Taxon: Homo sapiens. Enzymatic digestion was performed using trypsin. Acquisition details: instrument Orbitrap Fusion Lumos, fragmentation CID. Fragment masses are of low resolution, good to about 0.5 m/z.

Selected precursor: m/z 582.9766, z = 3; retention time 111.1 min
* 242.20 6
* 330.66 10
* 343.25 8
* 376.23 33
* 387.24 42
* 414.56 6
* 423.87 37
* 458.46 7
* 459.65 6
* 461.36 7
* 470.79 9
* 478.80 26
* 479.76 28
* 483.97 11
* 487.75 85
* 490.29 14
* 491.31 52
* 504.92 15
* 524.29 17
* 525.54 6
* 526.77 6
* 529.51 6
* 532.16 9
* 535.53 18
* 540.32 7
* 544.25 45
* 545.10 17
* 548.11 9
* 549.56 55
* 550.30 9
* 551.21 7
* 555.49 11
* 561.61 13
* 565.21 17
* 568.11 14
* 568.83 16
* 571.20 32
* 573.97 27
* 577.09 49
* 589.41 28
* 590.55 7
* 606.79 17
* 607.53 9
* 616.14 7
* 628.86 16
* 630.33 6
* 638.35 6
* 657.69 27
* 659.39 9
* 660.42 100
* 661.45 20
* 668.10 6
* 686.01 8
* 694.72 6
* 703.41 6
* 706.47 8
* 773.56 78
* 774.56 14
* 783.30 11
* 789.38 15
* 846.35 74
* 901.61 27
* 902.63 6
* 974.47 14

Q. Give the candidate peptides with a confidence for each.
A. [+229.1629]-LFVALQGC[+47.9847]M[+15.9949]DK[+229.1629]
Reliability: 0.90

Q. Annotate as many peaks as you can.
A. 343.25 (b1), 376.23 (y1), 387.24 (b5++), 423.87 (y5++), 470.79 (b7-H2O++), 479.76 (b7++), 487.75 (y6++), 490.29 (b2), 491.31 (y2), 544.25 (y7++), 555.49 (b8++), 577.09 (precursor-H2O+++), 589.41 (b3), 590.55 (b3 isotope), 628.86 (b9++), 638.35 (y3), 660.42 (b4), 661.45 (b4 isotope), 773.56 (b5), 774.56 (b5 isotope), 789.38 (y4), 846.35 (y5), 901.61 (b6), 902.63 (b6 isotope), 974.47 (y6)

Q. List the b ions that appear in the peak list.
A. b1, b2, b3, b4, b5, b6, b7, b8 and b9.

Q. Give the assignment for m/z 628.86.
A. m/z 628.86 = b9++; the first 9 residues (LFVALQGCM), charge 2+.

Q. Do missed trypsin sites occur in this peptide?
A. No missed cleavages.